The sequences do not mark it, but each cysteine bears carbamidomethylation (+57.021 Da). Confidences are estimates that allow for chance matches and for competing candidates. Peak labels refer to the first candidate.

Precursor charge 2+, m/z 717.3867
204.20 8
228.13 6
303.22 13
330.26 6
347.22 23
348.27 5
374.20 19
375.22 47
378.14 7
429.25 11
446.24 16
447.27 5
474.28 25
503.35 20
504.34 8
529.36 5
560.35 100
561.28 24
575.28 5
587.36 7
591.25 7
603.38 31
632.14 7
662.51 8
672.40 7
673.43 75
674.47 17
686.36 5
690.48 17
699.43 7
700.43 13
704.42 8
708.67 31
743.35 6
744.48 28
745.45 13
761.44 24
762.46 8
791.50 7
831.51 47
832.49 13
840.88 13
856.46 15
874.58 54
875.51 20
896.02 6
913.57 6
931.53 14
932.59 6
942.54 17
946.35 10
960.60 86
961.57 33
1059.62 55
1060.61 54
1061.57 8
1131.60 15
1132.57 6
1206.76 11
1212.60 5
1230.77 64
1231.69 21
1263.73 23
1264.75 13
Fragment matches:
204.20 → y2
228.13 → b3
303.22 → y3
347.22 → a4
374.20 → y4
375.22 → b4
446.24 → a5
474.28 → b5
503.35 → y5
504.34 → y5 iso1
560.35 → y6
561.28 → y6 iso1
575.28 → a6
603.38 → b6
672.40 → b7-H2O
673.43 → y7
674.47 → y7 iso1
690.48 → b7
708.67 → precursor-H2O++
743.35 → b8-H2O
744.48 → y8
745.45 → y8 iso1
761.44 → b8
762.46 → b8 iso1
831.51 → y9
832.49 → y9 iso1
856.46 → b9-H2O
874.58 → b9
875.51 → b9 iso1
913.57 → b10-H2O
931.53 → b10
932.59 → b10 iso1
942.54 → y10-H2O
960.60 → y10
961.57 → y10 iso1
1059.62 → y11
1131.60 → b12
1132.57 → b12 iso1
1206.76 → y12
1212.60 → b13-H2O
1230.77 → b13
1231.69 → b13 iso1
1263.73 → y13
1264.75 → y13 iso1
Top hit: AVGFVESAIGEAVGK - 99%
Modifications: none
Mass error: +1.8 ppm
Bond coverage: 12 of 14

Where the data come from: The sample comes from Cutibacterium granulosum DSM 20700. Protease: trypsin. Fragmentation by CID; spectra measured on Orbitrap Fusion Lumos. Fragments were measured at unit resolution, so match them within 0.5 m/z.